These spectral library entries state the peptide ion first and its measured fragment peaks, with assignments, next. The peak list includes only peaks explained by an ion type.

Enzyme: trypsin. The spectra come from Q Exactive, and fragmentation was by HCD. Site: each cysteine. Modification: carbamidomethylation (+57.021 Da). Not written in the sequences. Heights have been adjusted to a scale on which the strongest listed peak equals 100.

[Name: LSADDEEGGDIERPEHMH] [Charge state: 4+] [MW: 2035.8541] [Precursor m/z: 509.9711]
m/z (Th)                 RelativeIntensity [%]    assignment
==========================================================================
102.056                  81                       immonium E
110.072                  43                       immonium H
131.082                  13                       internal SA-28
156.077                  100                      y1
159.077                  14                       internal SA
173.129                  24                       a2
183.113                  9                        b2-18
201.123                  23                       b2
245.076                  8                        internal DE
254.150                  7                        b3-18
269.105                  7                        y2-18
274.103                  8                        internal SAD
287.118                  18                       y2
302.099                  9                        internal ADD
387.189                  9                        b4
389.131                  12                       internal SADD
403.690                  8                        y6^2
468.213                  26                       y7^2
484.202                  7                        b5-18
502.214                  18                       b5
524.754                  28                       y8^2
582.267                  17                       y9^2
610.779                  19                       y10^2
631.258                  15                       b6
639.289                  65                       y11^2
650.270                  7                        y5
694.803                  11                       y12-18^2
703.812                  15                       y12^2
How sure: 0.99